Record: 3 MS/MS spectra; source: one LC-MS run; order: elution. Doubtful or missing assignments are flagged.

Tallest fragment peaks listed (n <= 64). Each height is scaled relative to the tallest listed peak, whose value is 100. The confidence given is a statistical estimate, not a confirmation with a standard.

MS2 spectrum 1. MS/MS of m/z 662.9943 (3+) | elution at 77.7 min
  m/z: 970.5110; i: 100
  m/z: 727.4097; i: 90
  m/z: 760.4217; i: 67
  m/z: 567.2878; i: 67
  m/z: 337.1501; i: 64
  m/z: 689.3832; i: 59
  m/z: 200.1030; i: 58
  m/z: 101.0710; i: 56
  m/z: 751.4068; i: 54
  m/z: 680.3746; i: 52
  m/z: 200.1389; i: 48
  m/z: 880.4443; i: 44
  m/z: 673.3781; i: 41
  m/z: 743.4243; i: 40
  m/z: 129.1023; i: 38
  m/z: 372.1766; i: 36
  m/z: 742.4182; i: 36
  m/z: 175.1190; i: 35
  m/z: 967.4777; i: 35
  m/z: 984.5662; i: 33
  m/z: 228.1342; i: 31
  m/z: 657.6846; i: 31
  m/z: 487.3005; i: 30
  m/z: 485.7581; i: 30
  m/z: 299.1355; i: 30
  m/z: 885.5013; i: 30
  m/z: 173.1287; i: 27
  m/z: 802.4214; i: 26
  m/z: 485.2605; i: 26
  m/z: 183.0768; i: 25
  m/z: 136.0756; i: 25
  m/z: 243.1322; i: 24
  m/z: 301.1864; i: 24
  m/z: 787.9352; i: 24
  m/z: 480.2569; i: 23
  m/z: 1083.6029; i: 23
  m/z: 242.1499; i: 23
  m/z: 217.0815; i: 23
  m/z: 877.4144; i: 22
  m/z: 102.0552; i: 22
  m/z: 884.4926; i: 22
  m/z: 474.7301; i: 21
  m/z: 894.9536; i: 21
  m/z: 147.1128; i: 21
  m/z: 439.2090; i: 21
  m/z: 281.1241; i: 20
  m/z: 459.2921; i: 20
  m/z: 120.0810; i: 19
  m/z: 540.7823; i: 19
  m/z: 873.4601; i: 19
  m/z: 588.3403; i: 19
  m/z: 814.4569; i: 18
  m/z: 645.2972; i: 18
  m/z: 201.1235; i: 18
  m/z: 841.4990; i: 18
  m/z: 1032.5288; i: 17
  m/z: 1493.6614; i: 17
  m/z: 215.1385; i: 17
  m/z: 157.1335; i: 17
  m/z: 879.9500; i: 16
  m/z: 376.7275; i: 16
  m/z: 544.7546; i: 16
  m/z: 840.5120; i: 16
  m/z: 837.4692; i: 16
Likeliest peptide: QAGHPSDIAAASEAISAAYR with an M+1 precursor
Confidence: very strong, 98%
Assignments:
  m/z: 970.5110; i: 100; id: unknown
  m/z: 727.4097; i: 90; id: unknown
  m/z: 760.4217; i: 67; id: unknown
  m/z: 567.2878; i: 67; id: y5
  m/z: 337.1501; i: 64; id: unknown
  m/z: 689.3832; i: 59; id: unknown
  m/z: 200.1030; i: 58; id: b2
  m/z: 101.0710; i: 56; id: a1
  m/z: 751.4068; i: 54; id: y7
  m/z: 680.3746; i: 52; id: y6
  m/z: 200.1389; i: 48; id: unknown
  m/z: 880.4443; i: 44; id: y8
  m/z: 673.3781; i: 41; id: unknown
  m/z: 743.4243; i: 40; id: unknown
  m/z: 129.1023; i: 38; id: unknown
  m/z: 372.1766; i: 36; id: unknown
  m/z: 742.4182; i: 36; id: unknown
  m/z: 175.1190; i: 35; id: y1
  m/z: 967.4777; i: 35; id: y9
  m/z: 984.5662; i: 33; id: unknown
  m/z: 228.1342; i: 31; id: unknown
  m/z: 657.6846; i: 31; id: unknown
  m/z: 487.3005; i: 30; id: unknown
  m/z: 485.7581; i: 30; id: unknown
  m/z: 299.1355; i: 30; id: unknown
  m/z: 885.5013; i: 30; id: unknown
  m/z: 173.1287; i: 27; id: unknown
  m/z: 802.4214; i: 26; id: unknown
  m/z: 485.2605; i: 26; id: unknown
  m/z: 183.0768; i: 25; id: b2-NH3
  m/z: 136.0756; i: 25; id: Imm-Y
  m/z: 243.1322; i: 24; id: unknown
  m/z: 301.1864; i: 24; id: unknown
  m/z: 787.9352; i: 24; id: unknown
  m/z: 480.2569; i: 23; id: y4
  m/z: 1083.6029; i: 23; id: unknown
  m/z: 242.1499; i: 23; id: unknown
  m/z: 217.0815; i: 23; id: unknown
  m/z: 877.4144; i: 22; id: b9
  m/z: 102.0552; i: 22; id: Imm-E
  m/z: 884.4926; i: 22; id: unknown
  m/z: 474.7301; i: 21; id: b10 2+
  m/z: 894.9536; i: 21; id: unknown
  m/z: 147.1128; i: 21; id: unknown
  m/z: 439.2090; i: 21; id: b9 2+
  m/z: 281.1241; i: 20; id: b6-NH3 2+
  m/z: 459.2921; i: 20; id: unknown
  m/z: 120.0810; i: 19; id: unknown
  m/z: 540.7823; i: 19; id: unknown
  m/z: 873.4601; i: 19; id: unknown
  m/z: 588.3403; i: 19; id: unknown
  m/z: 814.4569; i: 18; id: unknown
  m/z: 645.2972; i: 18; id: b14-NH3 2+
  m/z: 201.1235; i: 18; id: unknown
  m/z: 841.4990; i: 18; id: unknown
  m/z: 1032.5288; i: 17; id: unknown
  m/z: 1493.6614; i: 17; id: unknown
  m/z: 215.1385; i: 17; id: unknown
  m/z: 157.1335; i: 17; id: unknown
  m/z: 879.9500; i: 16; id: unknown
  m/z: 376.7275; i: 16; id: unknown
  m/z: 544.7546; i: 16; id: b12-H2O 2+
  m/z: 840.5120; i: 16; id: unknown
  m/z: 837.4692; i: 16; id: unknown

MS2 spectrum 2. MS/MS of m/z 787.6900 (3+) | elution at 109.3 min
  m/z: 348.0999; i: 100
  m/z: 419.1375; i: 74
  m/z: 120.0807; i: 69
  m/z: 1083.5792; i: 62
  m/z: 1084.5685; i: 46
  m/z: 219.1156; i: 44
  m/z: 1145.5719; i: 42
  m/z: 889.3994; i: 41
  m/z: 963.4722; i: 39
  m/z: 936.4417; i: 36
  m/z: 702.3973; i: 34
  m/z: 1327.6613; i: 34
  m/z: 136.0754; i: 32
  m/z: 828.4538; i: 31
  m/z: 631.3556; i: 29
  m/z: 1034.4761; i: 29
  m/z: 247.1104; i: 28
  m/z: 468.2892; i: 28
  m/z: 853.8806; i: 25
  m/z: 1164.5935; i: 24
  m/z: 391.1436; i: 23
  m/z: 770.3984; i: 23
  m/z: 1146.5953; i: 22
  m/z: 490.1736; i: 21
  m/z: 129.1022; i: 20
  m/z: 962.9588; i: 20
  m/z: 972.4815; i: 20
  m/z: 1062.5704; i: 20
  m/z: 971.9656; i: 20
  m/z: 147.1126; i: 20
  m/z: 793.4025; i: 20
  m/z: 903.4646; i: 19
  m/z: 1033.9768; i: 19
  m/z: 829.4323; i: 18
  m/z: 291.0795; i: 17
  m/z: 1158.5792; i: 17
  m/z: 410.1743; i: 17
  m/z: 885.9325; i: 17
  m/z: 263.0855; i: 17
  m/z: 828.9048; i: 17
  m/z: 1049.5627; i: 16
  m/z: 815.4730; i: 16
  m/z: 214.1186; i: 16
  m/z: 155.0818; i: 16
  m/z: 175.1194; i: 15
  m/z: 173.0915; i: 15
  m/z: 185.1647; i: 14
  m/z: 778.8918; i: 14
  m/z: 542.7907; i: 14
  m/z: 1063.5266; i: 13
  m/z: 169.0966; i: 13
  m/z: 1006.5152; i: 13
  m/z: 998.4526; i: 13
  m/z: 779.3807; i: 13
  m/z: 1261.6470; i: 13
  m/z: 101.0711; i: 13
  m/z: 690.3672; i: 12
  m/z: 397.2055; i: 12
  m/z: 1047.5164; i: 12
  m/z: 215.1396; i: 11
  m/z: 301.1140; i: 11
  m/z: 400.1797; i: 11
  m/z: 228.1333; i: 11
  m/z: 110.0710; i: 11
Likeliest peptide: C[+39.9949]FGAATNTLC[+57.0215]HPQMVAQC[+57.0215]LAK
Confidence: weak, 40%
Assignments:
  m/z: 348.0999; i: 100; id: b3
  m/z: 419.1375; i: 74; id: b4
  m/z: 120.0807; i: 69; id: Imm-F
  m/z: 1083.5792; i: 62; id: unknown
  m/z: 1084.5685; i: 46; id: unknown
  m/z: 219.1156; i: 44; id: unknown
  m/z: 1145.5719; i: 42; id: y10
  m/z: 889.3994; i: 41; id: unknown
  m/z: 963.4722; i: 39; id: unknown
  m/z: 936.4417; i: 36; id: y16 2+
  m/z: 702.3973; i: 34; id: unknown
  m/z: 1327.6613; i: 34; id: unknown
  m/z: 136.0754; i: 32; id: unknown
  m/z: 828.4538; i: 31; id: unknown
  m/z: 631.3556; i: 29; id: unknown
  m/z: 1034.4761; i: 29; id: unknown
  m/z: 247.1104; i: 28; id: unknown
  m/z: 468.2892; i: 28; id: unknown
  m/z: 853.8806; i: 25; id: unknown
  m/z: 1164.5935; i: 24; id: unknown
  m/z: 391.1436; i: 23; id: a4
  m/z: 770.3984; i: 23; id: unknown
  m/z: 1146.5953; i: 22; id: unknown
  m/z: 490.1736; i: 21; id: b5
  m/z: 129.1022; i: 20; id: y1-H2O
  m/z: 962.9588; i: 20; id: y17-H2O 2+
  m/z: 972.4815; i: 20; id: unknown
  m/z: 1062.5704; i: 20; id: unknown
  m/z: 971.9656; i: 20; id: y17 2+
  m/z: 147.1126; i: 20; id: y1
  m/z: 793.4025; i: 20; id: unknown
  m/z: 903.4646; i: 19; id: unknown
  m/z: 1033.9768; i: 19; id: unknown
  m/z: 829.4323; i: 18; id: unknown
  m/z: 291.0795; i: 17; id: b2
  m/z: 1158.5792; i: 17; id: unknown
  m/z: 410.1743; i: 17; id: unknown
  m/z: 885.9325; i: 17; id: y15 2+
  m/z: 263.0855; i: 17; id: a2
  m/z: 828.9048; i: 17; id: y14 2+
  m/z: 1049.5627; i: 16; id: unknown
  m/z: 815.4730; i: 16; id: unknown
  m/z: 214.1186; i: 16; id: unknown
  m/z: 155.0818; i: 16; id: unknown
  m/z: 175.1194; i: 15; id: unknown
  m/z: 173.0915; i: 15; id: unknown
  m/z: 185.1647; i: 14; id: unknown
  m/z: 778.8918; i: 14; id: unknown
  m/z: 542.7907; i: 14; id: unknown
  m/z: 1063.5266; i: 13; id: unknown
  m/z: 169.0966; i: 13; id: unknown
  m/z: 1006.5152; i: 13; id: unknown
  m/z: 998.4526; i: 13; id: unknown
  m/z: 779.3807; i: 13; id: unknown
  m/z: 1261.6470; i: 13; id: unknown
  m/z: 101.0711; i: 13; id: Imm-Q
  m/z: 690.3672; i: 12; id: y6
  m/z: 397.2055; i: 12; id: unknown
  m/z: 1047.5164; i: 12; id: unknown
  m/z: 215.1396; i: 11; id: unknown
  m/z: 301.1140; i: 11; id: unknown
  m/z: 400.1797; i: 11; id: unknown
  m/z: 228.1333; i: 11; id: unknown
  m/z: 110.0710; i: 11; id: Imm-H

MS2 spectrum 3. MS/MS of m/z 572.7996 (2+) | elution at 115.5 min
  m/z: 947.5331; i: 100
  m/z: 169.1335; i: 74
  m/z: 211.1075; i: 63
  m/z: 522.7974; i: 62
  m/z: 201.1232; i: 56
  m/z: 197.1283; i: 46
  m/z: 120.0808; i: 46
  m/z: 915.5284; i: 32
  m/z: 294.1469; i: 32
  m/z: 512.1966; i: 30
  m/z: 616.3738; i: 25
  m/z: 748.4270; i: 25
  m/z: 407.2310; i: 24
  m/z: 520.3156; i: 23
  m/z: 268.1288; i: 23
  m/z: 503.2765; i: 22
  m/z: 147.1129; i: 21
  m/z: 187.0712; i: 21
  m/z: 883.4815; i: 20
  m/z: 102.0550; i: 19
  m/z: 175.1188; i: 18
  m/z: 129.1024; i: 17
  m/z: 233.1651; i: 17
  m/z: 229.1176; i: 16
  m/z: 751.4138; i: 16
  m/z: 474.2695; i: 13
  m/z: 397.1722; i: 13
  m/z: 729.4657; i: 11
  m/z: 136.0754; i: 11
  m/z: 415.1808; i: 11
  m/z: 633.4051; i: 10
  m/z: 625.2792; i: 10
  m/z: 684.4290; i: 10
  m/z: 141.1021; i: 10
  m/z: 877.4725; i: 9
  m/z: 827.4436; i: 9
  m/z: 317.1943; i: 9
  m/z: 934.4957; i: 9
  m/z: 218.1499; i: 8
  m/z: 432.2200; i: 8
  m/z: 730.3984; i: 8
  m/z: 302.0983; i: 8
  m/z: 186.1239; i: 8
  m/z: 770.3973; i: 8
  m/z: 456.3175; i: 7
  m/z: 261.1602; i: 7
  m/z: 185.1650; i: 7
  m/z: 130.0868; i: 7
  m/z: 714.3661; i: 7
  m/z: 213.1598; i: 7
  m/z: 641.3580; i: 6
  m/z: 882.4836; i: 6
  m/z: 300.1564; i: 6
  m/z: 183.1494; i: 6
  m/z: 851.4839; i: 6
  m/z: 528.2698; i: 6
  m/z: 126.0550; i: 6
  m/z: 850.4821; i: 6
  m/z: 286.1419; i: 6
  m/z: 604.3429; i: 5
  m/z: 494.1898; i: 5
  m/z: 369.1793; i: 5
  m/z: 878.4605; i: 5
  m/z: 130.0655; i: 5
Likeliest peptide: IN[-17.0265]GEDLLIM[+15.9949]K
Confidence: moderate, 75%
Assignments:
  m/z: 947.5331; i: 100; id: unknown
  m/z: 169.1335; i: 74; id: unknown
  m/z: 211.1075; i: 63; id: b2
  m/z: 522.7974; i: 62; id: unknown
  m/z: 201.1232; i: 56; id: unknown
  m/z: 197.1283; i: 46; id: unknown
  m/z: 120.0808; i: 46; id: unknown
  m/z: 915.5284; i: 32; id: unknown
  m/z: 294.1469; i: 32; id: y2
  m/z: 512.1966; i: 30; id: b5
  m/z: 616.3738; i: 25; id: y5-NH3
  m/z: 748.4270; i: 25; id: y6
  m/z: 407.2310; i: 24; id: y3
  m/z: 520.3156; i: 23; id: y4
  m/z: 268.1288; i: 23; id: b3
  m/z: 503.2765; i: 22; id: unknown
  m/z: 147.1129; i: 21; id: y1
  m/z: 187.0712; i: 21; id: unknown
  m/z: 883.4815; i: 20; id: unknown
  m/z: 102.0550; i: 19; id: Imm-E
  m/z: 175.1188; i: 18; id: unknown
  m/z: 129.1024; i: 17; id: y1-H2O
  m/z: 233.1651; i: 17; id: unknown
  m/z: 229.1176; i: 16; id: unknown
  m/z: 751.4138; i: 16; id: unknown
  m/z: 474.2695; i: 13; id: unknown
  m/z: 397.1722; i: 13; id: b4
  m/z: 729.4657; i: 11; id: unknown
  m/z: 136.0754; i: 11; id: unknown
  m/z: 415.1808; i: 11; id: internal GEDL
  m/z: 633.4051; i: 10; id: y5
  m/z: 625.2792; i: 10; id: b6
  m/z: 684.4290; i: 10; id: y6-CH4SO
  m/z: 141.1021; i: 10; id: unknown
  m/z: 877.4725; i: 9; id: y7
  m/z: 827.4436; i: 9; id: unknown
  m/z: 317.1943; i: 9; id: unknown
  m/z: 934.4957; i: 9; id: y8
  m/z: 218.1499; i: 8; id: unknown
  m/z: 432.2200; i: 8; id: unknown
  m/z: 730.3984; i: 8; id: unknown
  m/z: 302.0983; i: 8; id: internal GED
  m/z: 186.1239; i: 8; id: unknown
  m/z: 770.3973; i: 8; id: unknown
  m/z: 456.3175; i: 7; id: y4-CH4SO
  m/z: 261.1602; i: 7; id: unknown
  m/z: 185.1650; i: 7; id: unknown
  m/z: 130.0868; i: 7; id: y1-NH3
  m/z: 714.3661; i: 7; id: unknown
  m/z: 213.1598; i: 7; id: unknown
  m/z: 641.3580; i: 6; id: unknown
  m/z: 882.4836; i: 6; id: unknown
  m/z: 300.1564; i: 6; id: unknown
  m/z: 183.1494; i: 6; id: unknown
  m/z: 851.4839; i: 6; id: unknown
  m/z: 528.2698; i: 6; id: unknown
  m/z: 126.0550; i: 6; id: unknown
  m/z: 850.4821; i: 6; id: unknown
  m/z: 286.1419; i: 6; id: unknown
  m/z: 604.3429; i: 5; id: unknown
  m/z: 494.1898; i: 5; id: b5-H2O
  m/z: 369.1793; i: 5; id: a4
  m/z: 878.4605; i: 5; id: unknown
  m/z: 130.0655; i: 5; id: unknown

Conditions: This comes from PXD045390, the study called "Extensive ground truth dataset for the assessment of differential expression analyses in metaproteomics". For digestion, trypsin was used. Instrument: Orbitrap Exploris 480; fragmentation: HCD.